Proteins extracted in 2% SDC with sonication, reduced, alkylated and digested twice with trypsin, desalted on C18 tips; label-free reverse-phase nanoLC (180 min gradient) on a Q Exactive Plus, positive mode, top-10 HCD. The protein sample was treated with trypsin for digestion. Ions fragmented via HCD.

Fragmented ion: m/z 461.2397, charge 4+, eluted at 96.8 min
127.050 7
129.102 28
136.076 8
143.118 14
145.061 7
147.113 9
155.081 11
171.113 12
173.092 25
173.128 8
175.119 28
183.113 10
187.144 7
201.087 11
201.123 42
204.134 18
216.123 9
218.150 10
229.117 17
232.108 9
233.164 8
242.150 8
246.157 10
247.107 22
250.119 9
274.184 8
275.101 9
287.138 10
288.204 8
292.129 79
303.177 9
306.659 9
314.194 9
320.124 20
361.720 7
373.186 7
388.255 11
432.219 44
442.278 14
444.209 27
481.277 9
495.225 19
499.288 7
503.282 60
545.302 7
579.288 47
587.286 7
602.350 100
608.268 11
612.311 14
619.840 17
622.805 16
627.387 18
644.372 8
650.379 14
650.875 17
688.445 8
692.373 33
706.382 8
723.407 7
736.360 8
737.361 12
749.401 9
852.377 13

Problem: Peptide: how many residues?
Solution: Number of residues: 17.

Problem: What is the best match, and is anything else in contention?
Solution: KTPATVAAIHDSAFEQR 90%

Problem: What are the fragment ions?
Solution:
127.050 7 unassigned
129.102 28 unassigned
136.076 8 unassigned
143.118 14 unassigned
145.061 7 unassigned
147.113 9 unassigned
155.081 11 unassigned
171.113 12 unassigned
173.092 25 unassigned
173.128 8 unassigned
175.119 28 y1
183.113 10 unassigned
187.144 7 unassigned
201.087 11 unassigned
201.123 42 unassigned
204.134 18 unassigned
216.123 9 unassigned
218.150 10 unassigned
229.117 17 unassigned
232.108 9 unassigned
233.164 8 unassigned
242.150 8 int. VAA
246.157 10 unassigned
247.107 22 unassigned
250.119 9 unassigned
274.184 8 unassigned
275.101 9 unassigned
287.138 10 unassigned
288.204 8 unassigned
292.129 79 unassigned
303.177 9 y2
306.659 9 unassigned
314.194 9 unassigned
320.124 20 unassigned
361.720 7 unassigned
373.186 7 unassigned
388.255 11 unassigned
432.219 44 y3
442.278 14 unassigned
444.209 27 unassigned
481.277 9 b5-H2O
495.225 19 y8^2
499.288 7 b5
503.282 60 unassigned
545.302 7 unassigned
579.288 47 y4
587.286 7 y10^2
602.350 100 unassigned
608.268 11 unassigned
612.311 14 unassigned
619.840 17 unassigned
622.805 16 y11^2
627.387 18 unassigned
644.372 8 unassigned
650.379 14 unassigned
650.875 17 unassigned
688.445 8 unassigned
692.373 33 unassigned
706.382 8 unassigned
723.407 7 b8-NH3
736.360 8 unassigned
737.361 12 y6
749.401 9 unassigned
852.377 13 y7

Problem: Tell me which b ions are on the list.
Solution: b5.

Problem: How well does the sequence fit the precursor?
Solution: With a calculated m/z of 461.2431, the error comes to -7.3 ppm.

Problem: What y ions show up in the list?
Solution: y1, y2, y3, y4, y6, y7, y8, y10 and y11.